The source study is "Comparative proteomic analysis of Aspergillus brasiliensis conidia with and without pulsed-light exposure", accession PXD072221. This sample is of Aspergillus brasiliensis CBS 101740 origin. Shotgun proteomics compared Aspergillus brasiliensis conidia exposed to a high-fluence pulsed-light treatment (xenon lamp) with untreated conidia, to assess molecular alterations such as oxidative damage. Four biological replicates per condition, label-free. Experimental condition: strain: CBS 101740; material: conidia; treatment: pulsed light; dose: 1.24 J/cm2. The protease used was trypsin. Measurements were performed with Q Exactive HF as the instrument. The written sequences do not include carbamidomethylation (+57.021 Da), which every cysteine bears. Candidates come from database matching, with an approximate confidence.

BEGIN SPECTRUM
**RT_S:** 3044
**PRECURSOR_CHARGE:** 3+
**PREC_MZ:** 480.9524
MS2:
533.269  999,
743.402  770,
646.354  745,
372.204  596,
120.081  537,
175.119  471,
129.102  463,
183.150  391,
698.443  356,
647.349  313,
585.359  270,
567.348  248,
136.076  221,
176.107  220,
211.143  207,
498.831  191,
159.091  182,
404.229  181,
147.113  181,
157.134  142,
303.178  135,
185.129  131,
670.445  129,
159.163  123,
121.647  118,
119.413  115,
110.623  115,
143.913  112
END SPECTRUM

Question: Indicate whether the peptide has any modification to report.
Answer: No modifications to list.

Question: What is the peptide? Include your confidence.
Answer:
  KIEITLPIETQR [99%]

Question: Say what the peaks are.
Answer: 175.119 is y1; 183.150 is internal LP-CO; 211.143 is internal LP; 303.178 is y2; 372.204 is y6²⁺; 404.229 is y3; 533.269 is y4; 567.348 is b5-H2O; 585.359 is b5; 646.354 is y5; 670.445 is a6; 698.443 is b6; 743.402 is y6

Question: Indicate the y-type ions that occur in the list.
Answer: y1, y2, y3, y4, y5 and y6.

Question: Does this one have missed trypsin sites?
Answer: The peptide has 1, after K1.